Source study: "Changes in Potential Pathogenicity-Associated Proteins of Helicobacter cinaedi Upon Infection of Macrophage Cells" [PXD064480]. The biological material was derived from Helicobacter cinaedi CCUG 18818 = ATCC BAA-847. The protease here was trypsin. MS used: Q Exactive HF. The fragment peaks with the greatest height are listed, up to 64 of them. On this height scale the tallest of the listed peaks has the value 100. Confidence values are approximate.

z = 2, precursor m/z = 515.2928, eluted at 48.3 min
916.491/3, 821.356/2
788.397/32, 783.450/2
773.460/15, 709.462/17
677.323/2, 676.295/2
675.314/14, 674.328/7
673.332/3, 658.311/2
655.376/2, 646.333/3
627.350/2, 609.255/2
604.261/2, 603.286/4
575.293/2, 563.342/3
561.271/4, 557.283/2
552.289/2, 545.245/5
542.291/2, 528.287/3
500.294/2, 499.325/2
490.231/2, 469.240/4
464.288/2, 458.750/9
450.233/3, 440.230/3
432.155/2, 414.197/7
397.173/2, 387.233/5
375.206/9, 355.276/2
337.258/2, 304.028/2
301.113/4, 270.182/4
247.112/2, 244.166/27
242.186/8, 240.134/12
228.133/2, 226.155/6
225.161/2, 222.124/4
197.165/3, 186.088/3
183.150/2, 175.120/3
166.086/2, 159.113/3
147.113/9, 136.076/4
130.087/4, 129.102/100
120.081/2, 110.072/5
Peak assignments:
ion	m/z
y1-H2O	129.102
y1-NH3	130.087
y1	147.113
b2-NH3	225.161
b4-H2O 2+	226.155
b2	242.186
y2	244.166
internal NAD	301.113
b3-H2O	337.258
y3	375.206
internal LNAD	414.197
internal NADM	432.155
y8-NH3 2+	450.233
y8 2+	458.750
y4	490.231
y5	561.271
b6	655.376
y6	675.314
y7	788.397
y8	916.491
Best candidate: LKLNADMPK (99%)
Modified residues: none; Theoretical neutral mass: 1028.5689 Da; Intensity explained: 62%; Organism: Helicobacter cinaedi; Order taken from the database: none